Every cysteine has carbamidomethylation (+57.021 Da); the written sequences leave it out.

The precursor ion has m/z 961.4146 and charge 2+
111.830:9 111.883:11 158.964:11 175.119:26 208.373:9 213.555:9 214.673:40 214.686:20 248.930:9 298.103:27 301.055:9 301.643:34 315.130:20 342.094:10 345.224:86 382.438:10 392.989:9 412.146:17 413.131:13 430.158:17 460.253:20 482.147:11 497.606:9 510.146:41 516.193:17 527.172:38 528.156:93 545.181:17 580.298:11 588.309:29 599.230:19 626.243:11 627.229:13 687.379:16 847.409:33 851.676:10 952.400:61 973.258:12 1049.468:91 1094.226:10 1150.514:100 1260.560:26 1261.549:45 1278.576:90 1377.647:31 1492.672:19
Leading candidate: QGEDDVQTSDCVQDGIR
Confidence in the match: 0.99
Precursor mass error: +1.4 ppm; Bonds covered: 12 of 16; Organism: Xenopus laevis; Observed mass: 1920.815 Da; Residues the ladder does not order: Q1-E3, S9-D10, G15-I16
Peak labels: 175.119 [y1], 298.103 [b3-NH3], 315.130 [b3], 345.224 [y3], 412.146 [b4-H2O], 413.131 [b4-NH3], 430.158 [b4], 460.253 [y4], 527.172 [b5-H2O], 528.156 [b5-NH3], 545.181 [b5], 588.309 [y5], 626.243 [b6-H2O], 627.229 [b6-NH3], 687.379 [y6], 847.409 [y7], 952.400 [prec-H2O^2], 1049.468 [y9], 1150.514 [y10], 1260.560 [y11-H2O], 1261.549 [y11-NH3], 1278.576 [y11], 1377.647 [y12], 1492.672 [y13]

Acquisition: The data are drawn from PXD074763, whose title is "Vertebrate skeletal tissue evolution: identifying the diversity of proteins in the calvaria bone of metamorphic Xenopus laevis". organism=Xenopus laevis. Conditions of this sample: material: calvaria bone (frontoparietal); time: stage NF60 (metamorphic tadpole). Proteins were digested with trypsin. These are HCD spectra acquired on Q Exactive HF-X.